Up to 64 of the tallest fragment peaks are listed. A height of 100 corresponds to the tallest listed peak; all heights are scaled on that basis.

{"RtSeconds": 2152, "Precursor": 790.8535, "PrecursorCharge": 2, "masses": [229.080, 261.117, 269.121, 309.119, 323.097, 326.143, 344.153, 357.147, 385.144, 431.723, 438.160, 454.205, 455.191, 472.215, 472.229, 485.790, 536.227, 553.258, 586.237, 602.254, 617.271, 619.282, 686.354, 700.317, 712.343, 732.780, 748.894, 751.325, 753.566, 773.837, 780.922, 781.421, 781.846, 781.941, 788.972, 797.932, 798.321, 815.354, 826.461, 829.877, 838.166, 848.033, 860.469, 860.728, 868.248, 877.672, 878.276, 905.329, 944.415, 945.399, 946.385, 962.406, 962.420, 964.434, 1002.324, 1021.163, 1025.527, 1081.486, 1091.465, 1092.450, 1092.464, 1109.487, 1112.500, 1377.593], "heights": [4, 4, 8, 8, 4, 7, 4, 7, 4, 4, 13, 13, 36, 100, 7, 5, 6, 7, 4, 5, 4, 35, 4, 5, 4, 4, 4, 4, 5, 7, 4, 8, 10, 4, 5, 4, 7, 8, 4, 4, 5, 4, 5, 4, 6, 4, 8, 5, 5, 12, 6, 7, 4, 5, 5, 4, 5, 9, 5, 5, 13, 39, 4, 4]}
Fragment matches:
- 261.117: y3 +GGQ
- 472.215: y5 +PN
- 619.282: y6 +F
- 553.258: b5
- 700.317: b6 +F
- 815.354: b7 +D
- 962.420: b8 +F
- 1109.487: b9 +F
- 1377.593: b12 +PNG
- 455.191: y5-NH3
- 602.254: y6-NH3
- 536.227: b5-NH3
- 798.321: b7-NH3
- 944.415: b8-H2O
- 945.399: b8-NH3
- 1091.465: b9-H2O
- 1092.464: b9-NH3
- 1081.486: a9
- 781.846: p-H2O²⁺
Proposed peptides: {"QMVGHFDFFPNGGQ": "99%"}
Chemical formula: C72H97N19O20S
Calculated monoisotopic mass: 1579.6878 Da
Precursor mass error: +2.9 ppm
Organism: Mus musculus
Residues the ladder does not order: Q1-H5, P10-N11, G13-Q14

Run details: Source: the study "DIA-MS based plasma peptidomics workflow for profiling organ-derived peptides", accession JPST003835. Sample: Mus musculus. Experimental condition: material: pancreas; extract: endogenous peptide extract. Measurement was carried out with no protease digestion. Acquisition instrument: timsTOF HT.